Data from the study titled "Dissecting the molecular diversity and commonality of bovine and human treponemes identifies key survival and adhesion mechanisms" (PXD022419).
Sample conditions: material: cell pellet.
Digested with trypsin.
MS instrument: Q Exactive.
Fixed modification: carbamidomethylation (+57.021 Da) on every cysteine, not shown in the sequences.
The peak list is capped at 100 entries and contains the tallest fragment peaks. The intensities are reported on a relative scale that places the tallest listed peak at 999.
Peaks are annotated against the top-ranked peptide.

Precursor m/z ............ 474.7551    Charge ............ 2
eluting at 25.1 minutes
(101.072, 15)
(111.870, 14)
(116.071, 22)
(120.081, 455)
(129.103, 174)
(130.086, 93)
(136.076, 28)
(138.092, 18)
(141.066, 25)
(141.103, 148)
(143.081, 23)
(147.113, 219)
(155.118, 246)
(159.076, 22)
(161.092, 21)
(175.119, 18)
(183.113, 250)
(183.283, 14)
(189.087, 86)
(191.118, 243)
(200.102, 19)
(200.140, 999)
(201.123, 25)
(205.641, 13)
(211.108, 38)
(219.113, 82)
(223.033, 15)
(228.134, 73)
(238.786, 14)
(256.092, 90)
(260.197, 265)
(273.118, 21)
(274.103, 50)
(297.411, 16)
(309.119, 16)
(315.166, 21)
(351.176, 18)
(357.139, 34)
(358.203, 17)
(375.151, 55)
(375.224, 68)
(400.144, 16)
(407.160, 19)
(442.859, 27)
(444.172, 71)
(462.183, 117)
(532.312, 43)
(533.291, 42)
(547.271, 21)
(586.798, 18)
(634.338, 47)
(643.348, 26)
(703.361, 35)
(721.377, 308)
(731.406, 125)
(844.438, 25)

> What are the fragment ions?
147.113: y1+ +K
260.197: y2+ +I
375.224: y3+ +D
533.291: y5+ +GT
634.338: y6+ +T
721.377: y7+ +S
228.134: b2+ +NI
315.166: b3+ +S
129.103: y1-H2O+
130.086: y1-NH3+
703.361: y7-H2O+
211.108: b2-NH3+
200.140: a2+
141.066: internal TG-H2O
159.076: internal TG
161.092: internal ST-CO
183.113: internal IS-H2O
189.087: internal ST
201.123: internal IS
256.092: internal GTD-H2O
274.103: internal GTD
375.151: internal TGTD

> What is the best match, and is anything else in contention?
NISTGTDIK
Est. probability: 0.99
Alternatives: none in contention

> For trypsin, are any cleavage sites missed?
There are none.